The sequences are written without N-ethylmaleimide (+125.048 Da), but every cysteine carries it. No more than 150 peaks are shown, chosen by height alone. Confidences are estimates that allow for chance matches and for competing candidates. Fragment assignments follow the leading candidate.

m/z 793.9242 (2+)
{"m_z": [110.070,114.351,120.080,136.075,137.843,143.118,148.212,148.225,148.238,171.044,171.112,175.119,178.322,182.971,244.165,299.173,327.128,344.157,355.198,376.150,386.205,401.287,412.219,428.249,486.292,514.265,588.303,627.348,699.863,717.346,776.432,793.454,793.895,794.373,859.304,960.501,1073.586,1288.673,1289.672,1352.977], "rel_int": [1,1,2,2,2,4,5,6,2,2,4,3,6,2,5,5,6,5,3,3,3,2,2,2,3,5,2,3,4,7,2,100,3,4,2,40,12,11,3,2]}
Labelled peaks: 244.165: y2 +PK | 486.292: y4 +LE | 960.501: y8 | 1073.586: y9 +I | 1288.673: y11 +SQ | 171.112: b2 +AV | 299.173: b3 +Q | 386.205: b4 +S | 514.265: b5 +Q | 627.348: b6 +I | 355.198: y3-H2O | 699.863: y12-H2O++ | 143.118: a2 | 344.157: int(QSQ) | 376.150: int(PYD) | 588.303: int(PYDVL) | 717.346: int(PYDVLE) | 136.075: imm(Y) | 1289.672: y11 13C
First choice: AVQSQIPYDVLEPK [99%]
Formula: C72H115N17O23
Explained intensity: 44%
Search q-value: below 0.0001
Cleavage: one end was not made by the enzyme

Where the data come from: Species listed for the study: Yarrowia lipolytica and Rhodotorula toruloides. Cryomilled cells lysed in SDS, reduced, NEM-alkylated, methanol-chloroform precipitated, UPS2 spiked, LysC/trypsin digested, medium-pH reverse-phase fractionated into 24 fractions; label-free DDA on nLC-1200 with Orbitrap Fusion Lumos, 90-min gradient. Recorded for this sample: strain: IFO0880; material: cells; method: label-free data-dependent acquisition, Orbitrap Fusion Lumos. Protein digestion was performed with trypsin. Spectra were acquired by HCD fragmentation.